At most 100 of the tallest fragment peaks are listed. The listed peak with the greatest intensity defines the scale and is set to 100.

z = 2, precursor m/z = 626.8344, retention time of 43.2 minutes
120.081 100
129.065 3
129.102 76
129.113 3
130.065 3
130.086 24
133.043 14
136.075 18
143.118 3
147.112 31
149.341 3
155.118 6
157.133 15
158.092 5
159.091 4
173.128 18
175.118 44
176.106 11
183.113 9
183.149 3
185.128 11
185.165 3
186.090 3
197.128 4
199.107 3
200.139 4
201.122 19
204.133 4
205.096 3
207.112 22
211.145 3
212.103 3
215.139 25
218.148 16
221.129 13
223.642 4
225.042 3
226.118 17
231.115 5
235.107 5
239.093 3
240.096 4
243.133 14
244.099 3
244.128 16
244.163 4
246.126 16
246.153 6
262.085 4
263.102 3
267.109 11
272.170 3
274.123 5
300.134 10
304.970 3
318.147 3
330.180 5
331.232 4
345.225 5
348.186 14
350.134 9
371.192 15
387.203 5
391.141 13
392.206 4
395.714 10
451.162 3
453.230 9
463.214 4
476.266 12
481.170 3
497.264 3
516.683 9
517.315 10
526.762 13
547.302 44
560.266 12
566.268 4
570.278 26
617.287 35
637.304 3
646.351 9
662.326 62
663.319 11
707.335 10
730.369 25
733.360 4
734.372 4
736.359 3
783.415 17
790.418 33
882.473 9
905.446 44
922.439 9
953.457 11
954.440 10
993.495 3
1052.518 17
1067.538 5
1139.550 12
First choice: LEQVHEWLAK
Est. probability: 99%
Mods: none
Chemical formula: C58H89N15O16
Theoretical neutral mass: 1251.6612 Da
Explained intensity: 25%
Taxon: Mus musculus
Stretches of unproven order: L1-E2
Peak labels: 147.112 (y1) | 218.148 (y2) | 331.232 (y3) | 517.315 (y4) | 646.351 (y5) | 783.415 (y6) | 392.206 (y6 2+) | 882.473 (y7) | 243.133 (b2) | 371.192 (b3) | 736.359 (b6) | 922.439 (b7) | 129.102 (y1-H2O) | 130.086 (y1-NH3) | 200.139 (y2-H2O) | 201.122 (y2-NH3) | 497.264 (y8-NH3 2+) | 453.230 (b4-NH3) | 215.139 (a2) | 159.091 (Imm-W)

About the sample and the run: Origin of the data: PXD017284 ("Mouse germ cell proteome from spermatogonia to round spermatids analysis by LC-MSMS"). The specimen is from Mus musculus. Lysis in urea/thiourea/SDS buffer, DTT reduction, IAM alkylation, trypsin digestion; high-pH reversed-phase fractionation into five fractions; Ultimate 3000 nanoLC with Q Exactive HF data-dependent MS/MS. Sample conditions: material: male germ cells; fraction: fraction 3. Cleaved with trypsin. How were the spectra acquired? On Q Exactive HF, using HCD.